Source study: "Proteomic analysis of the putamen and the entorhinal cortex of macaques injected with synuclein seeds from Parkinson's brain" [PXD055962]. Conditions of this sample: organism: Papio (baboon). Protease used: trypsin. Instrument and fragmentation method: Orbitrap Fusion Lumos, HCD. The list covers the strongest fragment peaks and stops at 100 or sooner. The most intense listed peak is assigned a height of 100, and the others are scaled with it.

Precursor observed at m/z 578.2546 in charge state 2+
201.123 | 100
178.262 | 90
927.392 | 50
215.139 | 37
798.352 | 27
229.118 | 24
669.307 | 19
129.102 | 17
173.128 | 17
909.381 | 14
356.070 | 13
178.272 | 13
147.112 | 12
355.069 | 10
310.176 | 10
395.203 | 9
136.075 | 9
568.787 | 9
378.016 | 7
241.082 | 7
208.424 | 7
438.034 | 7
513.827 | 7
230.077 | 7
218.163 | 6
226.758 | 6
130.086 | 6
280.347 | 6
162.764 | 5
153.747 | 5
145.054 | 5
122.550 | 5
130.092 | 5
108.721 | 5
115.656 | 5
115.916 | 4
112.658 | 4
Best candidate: DLEETEEYK (prob. 0.99)
Calculated mass: 1154.4979 Da
Explained intensity: 49%
Cleavages seen: 5 of 8
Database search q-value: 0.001
Neutral mass: 1154.495 Da
Order not shown by the fragments: D1-L2, T5-E7
Labelled peaks: {"129.102": "y1-H2O", "130.086": "y1-NH3", "136.075": "Imm-Y", "147.112": "y1", "201.123": "a2", "229.118": "b2", "310.176": "y2", "669.307": "y5", "798.352": "y6", "909.381": "y7-H2O", "927.392": "y7"}